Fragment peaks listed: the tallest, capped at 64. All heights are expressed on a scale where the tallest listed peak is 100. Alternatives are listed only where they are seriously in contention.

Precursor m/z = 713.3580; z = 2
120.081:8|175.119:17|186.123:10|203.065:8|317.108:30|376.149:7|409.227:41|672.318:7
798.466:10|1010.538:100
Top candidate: SDNVPDYLIPHR
How sure: near certain, 99%
Modifications: none
Calculated monoisotopic mass: 1424.7048 Da
Mass error: -2.4 ppm
Matched intensity: 90%
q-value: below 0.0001
Assigned peaks:
mz,ion
175.12,y1+ +R
409.23,y3+ +PH
798.47,y6+ +YLI
1010.54,y8+ +PD
203.07,b2+ +SD
317.11,b3+ +N
376.15,int(PDY)

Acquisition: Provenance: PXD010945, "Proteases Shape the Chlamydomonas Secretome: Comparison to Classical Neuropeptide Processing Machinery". Material from Chlamydomonas reinhardtii was analysed. Recorded for this sample: material: soluble secretome of mating gametes; extract: SDS-PAGE gel slice, tryptic digest. Enzymatic digestion was performed using trypsin. Measurements were performed with Orbitrap Fusion as the instrument.